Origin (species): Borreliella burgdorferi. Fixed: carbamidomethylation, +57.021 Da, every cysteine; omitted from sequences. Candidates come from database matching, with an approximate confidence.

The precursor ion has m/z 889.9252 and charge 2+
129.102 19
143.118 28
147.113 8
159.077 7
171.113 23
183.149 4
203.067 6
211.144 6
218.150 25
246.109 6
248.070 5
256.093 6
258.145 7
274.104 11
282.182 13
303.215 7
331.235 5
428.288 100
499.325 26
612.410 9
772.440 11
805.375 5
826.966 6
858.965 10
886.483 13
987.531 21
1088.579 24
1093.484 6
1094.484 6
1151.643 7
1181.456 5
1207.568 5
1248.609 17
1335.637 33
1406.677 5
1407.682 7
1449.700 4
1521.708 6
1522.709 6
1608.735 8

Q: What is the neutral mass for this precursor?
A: Result 1777.836 Da; calc: (m/z − 1.00728) × 2.

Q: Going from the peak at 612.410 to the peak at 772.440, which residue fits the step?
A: The spacing comes out at 160.030. That corresponds to cysteine (C) with carbamidomethylation, residue mass 160.031.

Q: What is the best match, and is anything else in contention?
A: AVSN[+0.9840]ASCTTNCLAPLAK
Match probability: 0.99

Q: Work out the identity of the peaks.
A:
* 428.288 = y4
* 1335.637 = y12
* 143.118 = a2
* 499.325 = y5
* 218.150 = y2
* 1088.579 = y10
* 171.113 = b2
* 987.531 = y9
* 129.102 = y1-H2O
* 1248.609 = y11
* 886.483 = y8
* 282.182 = LAP internal
* 274.104 = SN[+0.9840]A internal
* 772.440 = y7
* 612.410 = y6
* 1608.735 = y15
* 147.113 = y1
* 159.077 = AS internal
* 258.145 = b3
* 1407.682 = y13 isotope
* 203.067 = SN[+0.9840] internal
* 211.144 = PL internal
* 1522.709 = y14 isotope
* 256.093 = SN[+0.9840]A-H2O internal
* 1521.708 = y14
* 1406.677 = y13
* 331.235 = y3
* 248.070 = SC internal
* 183.149 = PL-CO internal

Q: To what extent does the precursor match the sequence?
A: The calculated value is m/z 889.9242, and the resulting error is +1.1 ppm.

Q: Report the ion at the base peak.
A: m/z 428.288 is labelled y4, which refers to the last 4 residues (PLAK), charge 1+.